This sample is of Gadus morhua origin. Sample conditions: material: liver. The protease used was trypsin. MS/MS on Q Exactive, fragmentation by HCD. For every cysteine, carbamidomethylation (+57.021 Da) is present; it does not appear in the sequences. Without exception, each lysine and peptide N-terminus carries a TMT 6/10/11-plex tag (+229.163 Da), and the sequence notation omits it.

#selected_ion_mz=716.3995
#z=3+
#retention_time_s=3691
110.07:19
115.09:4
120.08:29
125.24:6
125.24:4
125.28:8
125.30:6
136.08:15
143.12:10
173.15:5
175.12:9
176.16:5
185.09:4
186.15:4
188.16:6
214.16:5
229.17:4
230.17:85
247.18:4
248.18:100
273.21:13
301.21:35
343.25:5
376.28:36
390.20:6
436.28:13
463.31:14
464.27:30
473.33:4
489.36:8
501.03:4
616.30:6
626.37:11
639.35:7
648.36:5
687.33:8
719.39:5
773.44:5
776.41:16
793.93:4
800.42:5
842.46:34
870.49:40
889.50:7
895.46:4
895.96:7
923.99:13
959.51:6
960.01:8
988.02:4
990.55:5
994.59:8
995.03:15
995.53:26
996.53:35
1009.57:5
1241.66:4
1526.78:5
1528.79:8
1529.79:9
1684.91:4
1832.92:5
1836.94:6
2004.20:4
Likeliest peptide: AYPSAGLTMRPFYSK
Certainty: 99%
PTMs: only the fixed ones; Elemental formula: C94[13C]8H157N21[15N]2O25S; Error: +5.4 ppm; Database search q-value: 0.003; Neutral mass: 2146.177 Da; Termini: one end was not made by the enzyme; Residues the ladder does not order: M9-R10
Peak annotations: 120.08: imm. F, 136.08: imm. Y, 185.09: internal PS, 230.17: intact tag, 273.21: a1, 301.21: b1, 376.28: y1, 436.28: a2, 463.31: y2, 464.27: b2, 626.37: y3, 639.35: b10^2, 648.36: b4, 719.39: b5, 773.44: y4, 776.41: b6, 793.93: y12^2, 842.46: y13^2, 870.49: y5, 889.50: b7, 923.99: y14^2, 990.55: b8, 1009.57: y6-NH3, 1241.66: y8-NH3